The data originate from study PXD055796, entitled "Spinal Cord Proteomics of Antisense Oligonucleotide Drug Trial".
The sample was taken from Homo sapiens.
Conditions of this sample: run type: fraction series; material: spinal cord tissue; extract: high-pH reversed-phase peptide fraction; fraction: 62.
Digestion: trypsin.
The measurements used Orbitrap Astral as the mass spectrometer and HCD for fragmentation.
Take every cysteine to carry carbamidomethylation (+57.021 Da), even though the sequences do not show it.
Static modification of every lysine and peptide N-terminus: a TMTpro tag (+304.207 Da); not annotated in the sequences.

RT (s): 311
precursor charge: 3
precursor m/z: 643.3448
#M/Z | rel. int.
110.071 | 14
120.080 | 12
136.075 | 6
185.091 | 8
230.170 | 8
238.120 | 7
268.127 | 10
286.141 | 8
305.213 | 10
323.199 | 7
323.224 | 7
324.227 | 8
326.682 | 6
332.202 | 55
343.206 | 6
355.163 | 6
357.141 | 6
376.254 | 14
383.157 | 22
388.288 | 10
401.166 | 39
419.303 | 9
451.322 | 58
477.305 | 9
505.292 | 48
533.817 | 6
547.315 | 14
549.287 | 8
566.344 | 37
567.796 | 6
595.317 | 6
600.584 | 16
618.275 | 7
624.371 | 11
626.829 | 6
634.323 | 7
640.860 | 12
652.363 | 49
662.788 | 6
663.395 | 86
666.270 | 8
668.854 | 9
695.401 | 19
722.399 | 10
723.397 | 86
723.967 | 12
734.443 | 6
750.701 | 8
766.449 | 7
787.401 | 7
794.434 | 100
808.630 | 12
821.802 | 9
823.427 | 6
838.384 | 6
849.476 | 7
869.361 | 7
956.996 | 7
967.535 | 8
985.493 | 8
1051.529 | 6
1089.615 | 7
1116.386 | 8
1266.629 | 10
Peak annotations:
451.322	y1
566.344	y2
663.395	y3
332.202	y3++
734.443	y4
849.476	y5
567.796	y8++
376.254	b1
505.292	b2
652.363	b3
723.397	b4
794.434	b5
323.199	y3-H2O++
477.305	a2
624.371	a3
695.401	a4
185.091	internal-PS
268.127	internal-PST-H2O
286.141	internal-PST
401.166	internal-PSTD
120.080	imm F
305.213	tag ion
Top candidate: AEFAAPSTDAPDK [confident, 99%]
PTMs: only the fixed ones | Molecular formula: C73[13C]14H136N16[15N]4O28 | Explained intensity: 66% | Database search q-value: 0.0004 | From protein: Exosome complex component RRP43 (EXOSC8, Q96B26) | Taxon: Homo sapiens